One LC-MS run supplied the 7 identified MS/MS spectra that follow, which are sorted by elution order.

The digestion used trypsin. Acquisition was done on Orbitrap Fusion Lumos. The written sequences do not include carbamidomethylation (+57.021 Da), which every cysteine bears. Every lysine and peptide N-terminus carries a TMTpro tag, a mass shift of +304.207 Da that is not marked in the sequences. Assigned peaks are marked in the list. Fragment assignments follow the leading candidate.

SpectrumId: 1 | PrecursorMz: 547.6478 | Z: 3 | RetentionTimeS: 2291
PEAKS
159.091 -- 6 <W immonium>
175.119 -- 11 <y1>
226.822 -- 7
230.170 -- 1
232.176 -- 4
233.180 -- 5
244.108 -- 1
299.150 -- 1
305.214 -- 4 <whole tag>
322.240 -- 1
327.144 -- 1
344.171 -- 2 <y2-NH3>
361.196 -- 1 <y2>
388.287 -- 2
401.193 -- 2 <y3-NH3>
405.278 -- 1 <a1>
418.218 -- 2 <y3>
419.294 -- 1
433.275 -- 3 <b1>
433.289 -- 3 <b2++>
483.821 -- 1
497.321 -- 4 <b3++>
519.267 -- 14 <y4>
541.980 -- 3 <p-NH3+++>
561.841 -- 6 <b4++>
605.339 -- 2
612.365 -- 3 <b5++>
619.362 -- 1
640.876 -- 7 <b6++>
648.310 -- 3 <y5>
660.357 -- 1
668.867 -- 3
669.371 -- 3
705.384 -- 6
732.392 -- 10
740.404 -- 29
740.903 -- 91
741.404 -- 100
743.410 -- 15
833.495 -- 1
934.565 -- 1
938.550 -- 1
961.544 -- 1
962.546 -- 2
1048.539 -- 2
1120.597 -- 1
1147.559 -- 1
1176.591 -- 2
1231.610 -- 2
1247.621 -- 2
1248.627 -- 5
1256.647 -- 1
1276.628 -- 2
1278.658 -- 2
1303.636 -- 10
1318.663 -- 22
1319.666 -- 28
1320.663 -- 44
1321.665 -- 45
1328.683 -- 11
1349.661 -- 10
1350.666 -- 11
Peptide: QKQETGWR
How sure: 90%
Alternative assignments: none in contention
PTMs: only the fixed ones; Backbone bonds with an ion: 7 of 7; Order taken from the database: none

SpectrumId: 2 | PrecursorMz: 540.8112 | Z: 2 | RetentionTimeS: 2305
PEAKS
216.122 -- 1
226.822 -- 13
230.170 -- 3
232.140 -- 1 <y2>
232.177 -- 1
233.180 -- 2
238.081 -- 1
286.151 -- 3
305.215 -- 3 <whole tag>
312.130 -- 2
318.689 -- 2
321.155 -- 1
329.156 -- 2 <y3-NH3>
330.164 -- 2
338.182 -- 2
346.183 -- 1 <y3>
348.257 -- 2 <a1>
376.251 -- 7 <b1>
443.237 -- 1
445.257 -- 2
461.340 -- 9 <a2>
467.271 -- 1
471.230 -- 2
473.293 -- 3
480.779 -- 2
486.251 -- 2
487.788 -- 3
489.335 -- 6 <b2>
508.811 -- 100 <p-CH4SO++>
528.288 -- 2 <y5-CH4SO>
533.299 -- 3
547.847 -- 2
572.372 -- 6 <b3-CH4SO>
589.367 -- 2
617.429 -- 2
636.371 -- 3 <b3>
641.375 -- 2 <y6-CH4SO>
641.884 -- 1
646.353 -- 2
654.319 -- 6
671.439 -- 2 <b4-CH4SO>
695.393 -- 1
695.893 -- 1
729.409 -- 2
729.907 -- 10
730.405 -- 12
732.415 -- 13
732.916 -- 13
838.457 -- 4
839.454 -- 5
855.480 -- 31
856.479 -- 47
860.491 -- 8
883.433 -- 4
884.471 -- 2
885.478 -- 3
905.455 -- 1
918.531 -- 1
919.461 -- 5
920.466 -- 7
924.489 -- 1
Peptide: AIM[Oxidation]VNGR
How sure: 90%
Alternative assignments: none in contention
PTMs: oxidation on M3; Backbone bonds with an ion: 5 of 6; Order taken from the database: G6-R7

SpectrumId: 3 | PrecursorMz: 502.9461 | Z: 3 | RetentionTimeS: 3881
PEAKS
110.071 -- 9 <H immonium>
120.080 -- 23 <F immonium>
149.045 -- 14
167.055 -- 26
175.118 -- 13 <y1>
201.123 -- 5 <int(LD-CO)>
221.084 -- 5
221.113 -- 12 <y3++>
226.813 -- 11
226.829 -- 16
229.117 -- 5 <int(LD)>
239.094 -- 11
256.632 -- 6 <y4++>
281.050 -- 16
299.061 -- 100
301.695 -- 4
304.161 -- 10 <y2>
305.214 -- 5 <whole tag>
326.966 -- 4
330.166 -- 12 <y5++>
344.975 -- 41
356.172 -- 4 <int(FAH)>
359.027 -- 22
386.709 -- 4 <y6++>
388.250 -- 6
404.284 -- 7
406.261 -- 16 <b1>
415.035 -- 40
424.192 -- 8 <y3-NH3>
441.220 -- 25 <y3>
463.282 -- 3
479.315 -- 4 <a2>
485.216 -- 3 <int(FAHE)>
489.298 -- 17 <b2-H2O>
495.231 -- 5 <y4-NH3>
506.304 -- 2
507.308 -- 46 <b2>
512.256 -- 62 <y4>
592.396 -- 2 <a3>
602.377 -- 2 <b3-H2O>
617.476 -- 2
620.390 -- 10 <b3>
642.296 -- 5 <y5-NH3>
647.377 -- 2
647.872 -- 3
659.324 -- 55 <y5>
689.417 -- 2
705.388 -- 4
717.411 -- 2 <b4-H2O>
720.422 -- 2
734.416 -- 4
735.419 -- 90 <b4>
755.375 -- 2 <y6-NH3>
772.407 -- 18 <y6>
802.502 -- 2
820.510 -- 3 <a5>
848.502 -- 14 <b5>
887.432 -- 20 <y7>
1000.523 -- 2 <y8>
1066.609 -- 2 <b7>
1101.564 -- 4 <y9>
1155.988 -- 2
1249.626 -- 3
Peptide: TTLDLFAHER
How sure: 99%
Alternative assignments: none in contention
PTMs: only the fixed ones; Backbone bonds with an ion: 9 of 9; Order taken from the database: none

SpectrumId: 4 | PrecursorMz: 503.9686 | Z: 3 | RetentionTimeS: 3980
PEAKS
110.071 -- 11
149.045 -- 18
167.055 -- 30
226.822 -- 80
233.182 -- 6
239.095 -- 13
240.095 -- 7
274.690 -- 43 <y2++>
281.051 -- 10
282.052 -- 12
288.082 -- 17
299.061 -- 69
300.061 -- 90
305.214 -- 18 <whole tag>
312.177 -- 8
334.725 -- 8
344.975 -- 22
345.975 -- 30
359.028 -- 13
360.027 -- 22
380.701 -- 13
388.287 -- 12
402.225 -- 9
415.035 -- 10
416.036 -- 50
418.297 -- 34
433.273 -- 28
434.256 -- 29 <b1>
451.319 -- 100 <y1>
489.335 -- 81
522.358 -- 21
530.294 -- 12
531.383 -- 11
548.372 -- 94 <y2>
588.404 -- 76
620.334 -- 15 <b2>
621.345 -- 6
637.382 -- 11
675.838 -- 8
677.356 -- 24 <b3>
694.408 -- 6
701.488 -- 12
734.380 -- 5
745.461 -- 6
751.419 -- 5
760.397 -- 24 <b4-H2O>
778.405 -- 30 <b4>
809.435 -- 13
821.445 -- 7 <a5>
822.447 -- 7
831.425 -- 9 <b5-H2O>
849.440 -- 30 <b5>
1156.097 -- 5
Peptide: EWGTALPK
How sure: 99%
Alternative assignments: none in contention
PTMs: only the fixed ones; Backbone bonds with an ion: 7 of 7; Order taken from the database: none

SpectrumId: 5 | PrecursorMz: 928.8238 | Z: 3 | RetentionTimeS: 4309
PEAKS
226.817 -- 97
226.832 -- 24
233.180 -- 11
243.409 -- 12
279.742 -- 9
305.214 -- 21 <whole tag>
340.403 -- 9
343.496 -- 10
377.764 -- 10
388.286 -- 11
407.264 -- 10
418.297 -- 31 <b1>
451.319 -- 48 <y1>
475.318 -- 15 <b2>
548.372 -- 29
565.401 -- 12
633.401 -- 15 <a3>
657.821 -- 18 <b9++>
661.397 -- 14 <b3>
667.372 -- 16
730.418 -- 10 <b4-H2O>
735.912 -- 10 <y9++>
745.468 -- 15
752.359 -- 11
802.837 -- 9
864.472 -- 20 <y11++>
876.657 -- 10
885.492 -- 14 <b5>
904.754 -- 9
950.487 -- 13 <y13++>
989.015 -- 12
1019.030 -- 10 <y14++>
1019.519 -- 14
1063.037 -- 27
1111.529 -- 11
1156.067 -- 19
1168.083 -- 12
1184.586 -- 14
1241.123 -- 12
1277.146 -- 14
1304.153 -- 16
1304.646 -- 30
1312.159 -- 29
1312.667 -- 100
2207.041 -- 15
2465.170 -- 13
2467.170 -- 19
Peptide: LGWSHGDQEIFTREEMIK
How sure: 90%
Alternative assignments: none in contention
PTMs: only the fixed ones; Backbone bonds with an ion: 8 of 17; Order taken from the database: G6-D7, Q8-E9, I10-I17

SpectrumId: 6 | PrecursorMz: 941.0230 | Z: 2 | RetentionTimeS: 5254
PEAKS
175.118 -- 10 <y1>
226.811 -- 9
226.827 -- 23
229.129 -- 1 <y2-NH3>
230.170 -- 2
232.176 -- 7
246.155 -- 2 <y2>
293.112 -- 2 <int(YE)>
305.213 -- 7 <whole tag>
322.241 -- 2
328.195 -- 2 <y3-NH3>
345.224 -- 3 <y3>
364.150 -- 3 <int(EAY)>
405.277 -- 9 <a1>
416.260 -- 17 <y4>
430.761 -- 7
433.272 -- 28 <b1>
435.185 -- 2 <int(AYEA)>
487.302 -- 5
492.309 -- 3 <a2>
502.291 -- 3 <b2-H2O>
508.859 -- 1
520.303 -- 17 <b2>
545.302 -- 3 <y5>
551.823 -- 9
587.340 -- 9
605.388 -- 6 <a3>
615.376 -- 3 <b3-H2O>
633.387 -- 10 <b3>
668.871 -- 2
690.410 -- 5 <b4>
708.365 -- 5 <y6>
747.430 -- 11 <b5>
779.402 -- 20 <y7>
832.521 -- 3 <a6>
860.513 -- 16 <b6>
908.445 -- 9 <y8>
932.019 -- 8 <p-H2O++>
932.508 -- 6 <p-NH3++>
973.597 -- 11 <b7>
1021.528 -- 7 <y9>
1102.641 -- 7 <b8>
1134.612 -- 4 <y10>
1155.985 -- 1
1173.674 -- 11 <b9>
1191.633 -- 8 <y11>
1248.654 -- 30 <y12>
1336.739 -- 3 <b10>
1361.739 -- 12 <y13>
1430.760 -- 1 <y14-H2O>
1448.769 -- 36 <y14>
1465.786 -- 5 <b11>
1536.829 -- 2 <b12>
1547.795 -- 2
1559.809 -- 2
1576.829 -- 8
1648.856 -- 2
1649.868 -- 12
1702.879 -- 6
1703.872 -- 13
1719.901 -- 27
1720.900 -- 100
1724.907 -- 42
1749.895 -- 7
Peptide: QSLGGLIEAYEAVAR
How sure: 99%
Alternative assignments: none in contention
PTMs: only the fixed ones; Backbone bonds with an ion: 14 of 14; Order taken from the database: none

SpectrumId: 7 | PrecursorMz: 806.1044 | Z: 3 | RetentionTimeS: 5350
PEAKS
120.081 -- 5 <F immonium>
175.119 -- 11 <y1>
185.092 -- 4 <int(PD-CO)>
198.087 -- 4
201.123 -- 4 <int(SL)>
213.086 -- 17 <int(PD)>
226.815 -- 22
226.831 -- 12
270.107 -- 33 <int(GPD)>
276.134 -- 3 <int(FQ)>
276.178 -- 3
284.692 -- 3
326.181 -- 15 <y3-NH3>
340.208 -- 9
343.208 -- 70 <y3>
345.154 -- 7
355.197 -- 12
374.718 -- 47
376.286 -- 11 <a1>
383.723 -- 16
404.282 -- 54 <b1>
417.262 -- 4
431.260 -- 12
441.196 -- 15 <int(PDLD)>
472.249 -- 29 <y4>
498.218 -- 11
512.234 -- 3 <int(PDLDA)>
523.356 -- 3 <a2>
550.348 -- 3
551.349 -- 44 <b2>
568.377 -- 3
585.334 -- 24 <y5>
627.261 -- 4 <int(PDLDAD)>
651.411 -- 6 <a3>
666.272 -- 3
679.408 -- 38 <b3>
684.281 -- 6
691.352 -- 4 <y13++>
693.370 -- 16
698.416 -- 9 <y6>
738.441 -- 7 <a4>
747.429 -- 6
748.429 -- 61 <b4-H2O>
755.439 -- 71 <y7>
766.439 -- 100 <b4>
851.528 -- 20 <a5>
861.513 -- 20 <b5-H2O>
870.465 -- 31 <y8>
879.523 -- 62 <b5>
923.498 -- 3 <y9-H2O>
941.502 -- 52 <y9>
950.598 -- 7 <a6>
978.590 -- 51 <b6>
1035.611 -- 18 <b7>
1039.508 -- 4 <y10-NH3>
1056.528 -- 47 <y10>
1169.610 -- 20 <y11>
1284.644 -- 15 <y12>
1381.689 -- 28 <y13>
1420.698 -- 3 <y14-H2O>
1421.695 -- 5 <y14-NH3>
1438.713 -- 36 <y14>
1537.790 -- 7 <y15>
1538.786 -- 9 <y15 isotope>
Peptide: VFQSLVGPDLDADGLLEPAR
How sure: 99%
Alternative assignments: none in contention
PTMs: only the fixed ones; Backbone bonds with an ion: 18 of 19; Order taken from the database: P18-A19